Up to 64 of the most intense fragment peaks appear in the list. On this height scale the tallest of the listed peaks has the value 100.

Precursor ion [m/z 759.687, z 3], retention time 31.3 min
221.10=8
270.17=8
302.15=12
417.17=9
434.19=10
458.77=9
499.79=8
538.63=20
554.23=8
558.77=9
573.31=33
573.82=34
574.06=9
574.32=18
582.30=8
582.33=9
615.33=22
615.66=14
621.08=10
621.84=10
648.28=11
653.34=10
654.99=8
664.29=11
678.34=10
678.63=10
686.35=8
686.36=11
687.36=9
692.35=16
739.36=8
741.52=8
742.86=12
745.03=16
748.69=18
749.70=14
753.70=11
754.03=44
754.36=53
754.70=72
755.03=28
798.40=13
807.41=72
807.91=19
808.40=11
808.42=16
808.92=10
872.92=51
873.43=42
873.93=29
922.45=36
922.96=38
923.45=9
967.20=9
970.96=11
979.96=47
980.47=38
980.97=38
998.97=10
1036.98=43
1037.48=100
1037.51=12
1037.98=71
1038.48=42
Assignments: 1037.48 [b18++], 807.41 [b14++], 872.92 [b15++], 979.96 [b17++], 754.03 [parent-H2O+++], 922.45 [b16++], 573.31 [b10++], 302.15 [y2-NH3], 686.36 [b12++], 664.29 [y5], 621.84 [b11++], 434.19 [y3], 417.17 [y3-NH3]
Possible peptides:
* RKLNFNGEGEPEELMVDNW	0.90
Modifications: none
Elemental formula: C99H149N27O33S
Calculated mass: 2276.0532 Da
Explained intensity: 31%
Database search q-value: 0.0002
Source protein: Carbonic anhydrase 2 (CA2, P00918)
Protein positions: 226-244
Organism: Homo sapiens
Precursor neutral mass: 2276.039 Da

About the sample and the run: Organism: Homo sapiens. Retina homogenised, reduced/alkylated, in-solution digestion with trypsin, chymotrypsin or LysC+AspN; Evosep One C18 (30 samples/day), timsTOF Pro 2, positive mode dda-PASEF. Sample details: material: neural retina; clinical group: healthy (no visual impairment). Digestion was done with chymotrypsin. Note that the instrument was timsTOF Pro 2. Low-resolution MS/MS; allow 0.5 m/z on fragment masses.